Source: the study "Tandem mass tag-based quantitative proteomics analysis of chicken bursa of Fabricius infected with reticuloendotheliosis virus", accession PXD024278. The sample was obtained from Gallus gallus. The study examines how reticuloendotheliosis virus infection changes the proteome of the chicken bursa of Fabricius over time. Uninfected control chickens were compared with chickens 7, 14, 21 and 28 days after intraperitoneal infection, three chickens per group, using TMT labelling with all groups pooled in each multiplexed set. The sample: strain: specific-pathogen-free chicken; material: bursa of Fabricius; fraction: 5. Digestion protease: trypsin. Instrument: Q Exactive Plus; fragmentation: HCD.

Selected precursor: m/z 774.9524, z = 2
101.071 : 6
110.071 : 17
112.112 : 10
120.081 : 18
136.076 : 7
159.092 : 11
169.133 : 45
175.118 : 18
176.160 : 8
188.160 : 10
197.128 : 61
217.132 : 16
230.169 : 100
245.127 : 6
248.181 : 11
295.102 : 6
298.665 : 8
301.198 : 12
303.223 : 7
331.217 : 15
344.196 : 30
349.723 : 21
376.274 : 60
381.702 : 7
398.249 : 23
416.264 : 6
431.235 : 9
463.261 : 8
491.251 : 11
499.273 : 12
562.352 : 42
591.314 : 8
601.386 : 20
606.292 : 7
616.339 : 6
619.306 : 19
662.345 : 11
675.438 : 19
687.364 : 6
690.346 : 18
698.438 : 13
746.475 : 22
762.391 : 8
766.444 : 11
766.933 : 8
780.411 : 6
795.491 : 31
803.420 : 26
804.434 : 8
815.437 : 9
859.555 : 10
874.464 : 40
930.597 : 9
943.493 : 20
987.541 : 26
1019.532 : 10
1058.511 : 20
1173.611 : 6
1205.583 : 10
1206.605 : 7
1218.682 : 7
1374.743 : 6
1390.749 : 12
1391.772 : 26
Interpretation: (tmt)-TC(cam)QALALWK(tmt)
How sure: firm
Modifications: a TMT 6/10/11-plex tag on the N-terminus, carbamidomethylation on C2 and a TMT 6/10/11-plex tag on K9
Calculated mass: 1547.8900 Da
Precursor error: +0.2 ppm
Matched intensity: 45%
Bonds covered: 8 of 8
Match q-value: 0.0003
Protein: Nuclear pore complex protein Nup155 (NUP155, F1NPS0)
Observed mass: 1547.890 Da
Ions assigned:
tag ion	230.17
y1	376.27
y2	562.35
b6	874.46
b5	803.42
b7	987.54
y4	746.48
y3	675.44
b3	619.31
b4	690.35
b1	331.22
b2	491.25
a4	662.35
immonium W	159.09
parent-NH3++	766.44
y5	859.56
y6	930.60
a3	591.31
a2	463.26
a1	303.22
y8	1218.68
immonium Q	101.07
b8	1173.61